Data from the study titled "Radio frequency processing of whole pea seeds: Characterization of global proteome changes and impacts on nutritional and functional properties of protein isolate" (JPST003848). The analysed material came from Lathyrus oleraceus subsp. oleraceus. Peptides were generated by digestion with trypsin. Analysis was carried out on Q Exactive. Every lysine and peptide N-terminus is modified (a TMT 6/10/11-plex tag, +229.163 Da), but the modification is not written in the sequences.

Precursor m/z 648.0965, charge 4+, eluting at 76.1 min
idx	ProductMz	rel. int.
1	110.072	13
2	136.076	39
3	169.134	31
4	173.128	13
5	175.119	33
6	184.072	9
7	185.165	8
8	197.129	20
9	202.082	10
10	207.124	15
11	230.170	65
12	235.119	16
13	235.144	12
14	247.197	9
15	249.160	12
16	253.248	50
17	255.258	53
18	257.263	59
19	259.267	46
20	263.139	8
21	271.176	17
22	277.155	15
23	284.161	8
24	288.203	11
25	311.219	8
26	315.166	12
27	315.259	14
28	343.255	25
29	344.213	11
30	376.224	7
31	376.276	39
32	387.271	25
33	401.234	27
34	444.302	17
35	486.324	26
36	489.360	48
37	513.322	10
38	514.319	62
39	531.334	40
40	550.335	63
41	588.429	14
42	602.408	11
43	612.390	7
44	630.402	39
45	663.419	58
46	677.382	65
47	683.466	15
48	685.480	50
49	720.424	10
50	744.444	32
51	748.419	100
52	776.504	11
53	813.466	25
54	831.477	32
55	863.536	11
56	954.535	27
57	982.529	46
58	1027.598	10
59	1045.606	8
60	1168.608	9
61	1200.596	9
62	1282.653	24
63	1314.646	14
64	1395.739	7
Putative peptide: NGIYAPHW[Dioxidation]NINANSLLYVIR, more likely than not, 75%; none of these, less likely, 25%
What each peak is: 110.072 [imm H], 136.076 [imm Y], 175.119 [y_1], 230.170 [cleaved tag], 271.176 [y_2-NH3], 288.203 [y_2], 315.166 [int. NSL], 344.213 [b_1], 376.224 [int. LYV], 387.271 [y_3], 401.234 [b_2], 486.324 [a_3], 514.319 [b_3], 550.335 [y_4], 663.419 [y_5], 677.382 [b_4], 720.424 [a_5], 748.419 [b_5], 776.504 [y_6], 863.536 [y_7], 954.535 [a_7], 982.529 [b_7], 1200.596 [b_8], 1314.646 [b_9]